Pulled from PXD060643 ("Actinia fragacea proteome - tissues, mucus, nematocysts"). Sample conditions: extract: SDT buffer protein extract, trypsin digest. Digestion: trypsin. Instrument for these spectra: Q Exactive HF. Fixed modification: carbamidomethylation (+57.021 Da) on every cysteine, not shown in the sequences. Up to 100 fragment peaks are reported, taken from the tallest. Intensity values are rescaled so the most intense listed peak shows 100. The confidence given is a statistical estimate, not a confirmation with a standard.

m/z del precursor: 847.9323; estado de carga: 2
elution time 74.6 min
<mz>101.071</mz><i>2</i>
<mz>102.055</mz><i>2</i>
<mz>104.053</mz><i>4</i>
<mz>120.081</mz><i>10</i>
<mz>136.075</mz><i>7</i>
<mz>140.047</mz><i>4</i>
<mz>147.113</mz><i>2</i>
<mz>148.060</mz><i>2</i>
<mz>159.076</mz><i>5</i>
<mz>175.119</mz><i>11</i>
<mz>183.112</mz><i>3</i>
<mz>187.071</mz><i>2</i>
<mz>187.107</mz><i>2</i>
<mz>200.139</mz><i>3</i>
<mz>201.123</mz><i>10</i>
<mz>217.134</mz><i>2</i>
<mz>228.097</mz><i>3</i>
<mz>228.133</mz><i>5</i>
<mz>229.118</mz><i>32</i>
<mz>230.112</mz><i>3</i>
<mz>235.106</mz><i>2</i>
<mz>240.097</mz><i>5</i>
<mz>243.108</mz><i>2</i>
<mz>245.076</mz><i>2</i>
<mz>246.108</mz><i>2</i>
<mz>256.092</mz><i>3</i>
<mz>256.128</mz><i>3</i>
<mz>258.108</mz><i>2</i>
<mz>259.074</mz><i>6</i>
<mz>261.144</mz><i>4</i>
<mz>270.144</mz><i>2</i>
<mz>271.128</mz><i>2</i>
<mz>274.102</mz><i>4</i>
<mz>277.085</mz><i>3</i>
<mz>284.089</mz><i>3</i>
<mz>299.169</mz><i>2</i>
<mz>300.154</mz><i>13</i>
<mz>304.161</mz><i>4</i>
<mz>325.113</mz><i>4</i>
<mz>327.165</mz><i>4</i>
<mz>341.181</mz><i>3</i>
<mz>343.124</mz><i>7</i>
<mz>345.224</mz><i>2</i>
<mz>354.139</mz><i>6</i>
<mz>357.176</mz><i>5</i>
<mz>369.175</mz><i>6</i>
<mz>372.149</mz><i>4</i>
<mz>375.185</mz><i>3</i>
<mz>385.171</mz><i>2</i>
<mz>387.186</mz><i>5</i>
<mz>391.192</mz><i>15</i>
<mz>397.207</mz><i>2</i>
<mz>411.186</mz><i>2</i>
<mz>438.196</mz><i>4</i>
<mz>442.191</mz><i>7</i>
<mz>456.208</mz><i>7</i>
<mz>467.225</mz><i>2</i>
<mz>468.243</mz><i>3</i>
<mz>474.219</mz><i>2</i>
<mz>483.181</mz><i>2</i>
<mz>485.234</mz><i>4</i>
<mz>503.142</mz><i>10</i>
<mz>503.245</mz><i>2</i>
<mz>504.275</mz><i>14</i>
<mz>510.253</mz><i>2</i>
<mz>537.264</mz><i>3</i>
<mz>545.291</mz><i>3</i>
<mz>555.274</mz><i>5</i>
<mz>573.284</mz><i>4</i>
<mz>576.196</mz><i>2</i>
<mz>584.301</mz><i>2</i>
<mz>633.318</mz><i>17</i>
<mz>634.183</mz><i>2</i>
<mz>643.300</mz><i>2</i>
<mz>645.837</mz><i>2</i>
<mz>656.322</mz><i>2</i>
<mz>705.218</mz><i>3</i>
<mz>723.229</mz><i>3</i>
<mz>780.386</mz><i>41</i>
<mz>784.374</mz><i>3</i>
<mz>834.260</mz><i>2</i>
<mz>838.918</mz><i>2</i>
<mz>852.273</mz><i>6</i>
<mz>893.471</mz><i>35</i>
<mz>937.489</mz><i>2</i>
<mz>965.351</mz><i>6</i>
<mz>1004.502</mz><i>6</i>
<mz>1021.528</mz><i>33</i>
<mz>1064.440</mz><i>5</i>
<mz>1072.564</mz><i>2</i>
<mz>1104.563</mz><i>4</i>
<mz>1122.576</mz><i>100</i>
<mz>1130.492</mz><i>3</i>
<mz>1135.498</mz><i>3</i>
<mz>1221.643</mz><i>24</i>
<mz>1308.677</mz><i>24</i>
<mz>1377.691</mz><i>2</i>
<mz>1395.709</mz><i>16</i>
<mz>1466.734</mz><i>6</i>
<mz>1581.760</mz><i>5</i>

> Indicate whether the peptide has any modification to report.
The answer is no.

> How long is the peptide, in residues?
The peptide is 15 residues long.

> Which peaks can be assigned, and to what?
175.119  y1+
304.161  y2+
391.192  y3+
504.275  y4+
633.318  y5+
780.386  y6+
893.471  y7+
1021.528  y8+
1122.576  y9+
1221.643  y10+
1308.677  y11+
1395.709  y12+
1466.734  y13+
1581.760  y14+
229.118  b2+
300.154  b3+
387.186  b4+
474.219  b5+
573.284  b6+
1004.502  y8-NH3+
1104.563  y9-H2O+
645.837  y11-H2O++
1377.691  y12-H2O+
369.175  b4-H2O+
456.208  b5-H2O+
555.274  b6-H2O+
656.322  b7-H2O+
784.374  b8-H2O+
201.123  a2+
545.291  a6+
838.918  prec-H2O++
159.076  internal AS
187.071  internal DA
187.107  internal SV
228.097  internal ASS-H2O
230.112  internal TQ
246.108  internal ASS
256.092  internal DAS-H2O
274.102  internal DAS
375.185  internal SSVT
101.071  imm. Q
102.055  imm. E
120.081  imm. F

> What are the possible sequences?
LDASSVTQLFELSER
Confidence in the match: 99%

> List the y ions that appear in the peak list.
y1, y2, y3, y4, y5, y6, y7, y8, y9, y10, y11, y12, y13 and y14.